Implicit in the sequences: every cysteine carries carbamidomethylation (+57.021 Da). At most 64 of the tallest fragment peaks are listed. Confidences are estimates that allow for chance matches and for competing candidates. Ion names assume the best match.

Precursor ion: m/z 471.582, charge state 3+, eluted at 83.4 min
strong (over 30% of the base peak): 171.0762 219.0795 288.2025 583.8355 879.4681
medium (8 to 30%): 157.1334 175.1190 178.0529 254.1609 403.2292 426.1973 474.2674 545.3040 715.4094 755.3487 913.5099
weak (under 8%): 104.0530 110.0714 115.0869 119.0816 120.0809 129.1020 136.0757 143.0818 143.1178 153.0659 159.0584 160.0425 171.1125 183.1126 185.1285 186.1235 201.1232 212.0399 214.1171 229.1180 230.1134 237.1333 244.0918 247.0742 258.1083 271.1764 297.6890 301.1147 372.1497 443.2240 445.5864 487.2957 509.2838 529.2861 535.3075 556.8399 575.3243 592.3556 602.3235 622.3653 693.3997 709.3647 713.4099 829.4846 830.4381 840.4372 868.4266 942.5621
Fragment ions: y(1) +R (175.1190) | y(2) +I (288.2025) | y(3) +D (403.2292) | y(4) +A (474.2674) | y(5) +A (545.3040) | y(7) +GL (715.4094) | y(9) +PT (913.5099) | y(10)(2+) +R (535.3075) | y(11)(2+) +P (583.8355) | b(2) +DM (247.0742) | b(7) (755.3487) | b(8) +L (868.4266) | y(2)-NH3 (271.1764) | y(11)-NH3(2+) (575.3243) | a(2) (219.0795) | a(8) (840.4372) | internal AA-CO (115.0869) | internal AA (143.0818) | internal GL-CO (143.1178) | internal LA-CO (157.1334) | internal GL (171.1125) | internal LA (185.1285) | internal DI-CO (201.1232) | internal DI (229.1180) | internal PR (254.1609) | internal AAD (258.1083) | internal PRPTG (509.2838) | internal PRPTGL (622.3653) | M immonium (104.0530)
Best hit: DMPRPTGLAADIR
Conf.: 0.99
Modifications: none
Theoretical neutral mass: 1411.7242 Da
Intensity explained: 60%
Bonds covered: 10 of 12
Source protein: Acyl-homoserine lactone acylase PvdQ (pvdQ, Q9I194)
Position in protein: 24-36
Taxon: Pseudomonas aeruginosa
Precursor neutral mass: 1411.724 Da
Specificity: one end was not made by the enzyme

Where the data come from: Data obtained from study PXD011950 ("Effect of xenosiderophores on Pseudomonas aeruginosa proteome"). The sample derives from Pseudomonas aeruginosa PAO1. Recorded for this sample: strain: PAO1; material: cell lysate; medium: iron-starvation medium. Protease: trypsin. Measured on Q Exactive.